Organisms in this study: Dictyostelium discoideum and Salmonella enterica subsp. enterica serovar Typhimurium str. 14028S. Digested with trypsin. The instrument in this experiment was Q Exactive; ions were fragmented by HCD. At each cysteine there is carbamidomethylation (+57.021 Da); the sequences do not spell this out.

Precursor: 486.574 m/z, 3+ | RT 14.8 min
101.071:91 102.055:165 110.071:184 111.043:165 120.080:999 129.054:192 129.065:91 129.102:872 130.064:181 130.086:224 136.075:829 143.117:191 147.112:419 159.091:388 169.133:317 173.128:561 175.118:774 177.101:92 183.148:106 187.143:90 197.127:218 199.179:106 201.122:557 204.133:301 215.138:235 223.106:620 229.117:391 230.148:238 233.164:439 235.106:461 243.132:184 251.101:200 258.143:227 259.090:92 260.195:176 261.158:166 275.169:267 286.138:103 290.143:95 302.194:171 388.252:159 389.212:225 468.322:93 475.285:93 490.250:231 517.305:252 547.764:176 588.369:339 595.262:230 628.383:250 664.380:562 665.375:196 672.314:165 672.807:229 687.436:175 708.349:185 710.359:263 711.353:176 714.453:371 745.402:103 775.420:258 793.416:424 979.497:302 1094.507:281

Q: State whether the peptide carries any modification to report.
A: Yes. Modification entry: deamidation on N4.

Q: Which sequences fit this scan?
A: LSYN(deam)WEFKVDR [confident, 99%]

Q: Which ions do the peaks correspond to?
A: immonium F at 120.080 | immonium Y at 136.075 | y1 at 175.118 | y5 at 664.380 | a2 at 173.128 | b2 at 201.122 | y6 at 793.416 | immonium W at 159.091 | y7 at 979.497 | y8 at 1094.507 | y4 at 517.305 | y7++ at 490.250 | y10++ at 672.807 | y3 at 389.212 | y8++ at 547.764 | immonium E at 102.055 | y2 at 290.143

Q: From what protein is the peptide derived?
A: Major vault protein alpha (mvpA, P34118, Dictyostelium discoideum), residues 526 to 536.

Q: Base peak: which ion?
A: m/z 120.080 represents immonium F, namely the immonium ion of phenylalanine.

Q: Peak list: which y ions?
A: y1, y2, y3, y4, y5, y6, y7, y8 and y10.